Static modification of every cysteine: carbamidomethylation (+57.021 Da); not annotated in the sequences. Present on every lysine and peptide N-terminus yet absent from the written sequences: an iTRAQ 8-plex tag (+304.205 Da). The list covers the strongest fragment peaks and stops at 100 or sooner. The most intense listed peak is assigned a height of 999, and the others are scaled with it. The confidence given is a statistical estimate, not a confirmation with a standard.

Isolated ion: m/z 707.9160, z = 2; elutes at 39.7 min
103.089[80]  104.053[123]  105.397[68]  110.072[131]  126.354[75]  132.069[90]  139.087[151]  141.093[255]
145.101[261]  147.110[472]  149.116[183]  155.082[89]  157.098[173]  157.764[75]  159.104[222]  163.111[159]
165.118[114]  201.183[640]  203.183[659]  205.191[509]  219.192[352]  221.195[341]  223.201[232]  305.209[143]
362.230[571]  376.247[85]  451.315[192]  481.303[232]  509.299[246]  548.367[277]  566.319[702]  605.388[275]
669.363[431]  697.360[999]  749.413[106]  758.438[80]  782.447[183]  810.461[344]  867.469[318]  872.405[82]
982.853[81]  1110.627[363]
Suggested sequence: GFGMIGPK
Certainty: 99%
Molecular formula: C51[13C]14H107N15[15N]2O15S; Monoisotopic mass: 1413.8264 Da; Mass error: -6.3 ppm; Explained intensity: 40%; Backbone bonds with an ion: 7 of 7; Neutral mass: 1413.817 Da; Order not fixed by the main ion series: none
Ion assignments:
M immonium: 104.053
whole tag: 305.209
b1: 362.230
y1: 451.315
a2: 481.303
b2: 509.299
y2: 548.367
b3: 566.319
y3: 605.388
a4: 669.363
b4: 697.360
b6: 867.469

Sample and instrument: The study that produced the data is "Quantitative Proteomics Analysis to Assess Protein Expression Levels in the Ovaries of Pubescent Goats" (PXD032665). The sample derives from Capra hircus. The sample: strain: Anhui white goat; material: ovary; itraq mix: prepubertal and pubertal ovaries. Protease for the digest: trypsin. The data come from Q Exactive HF.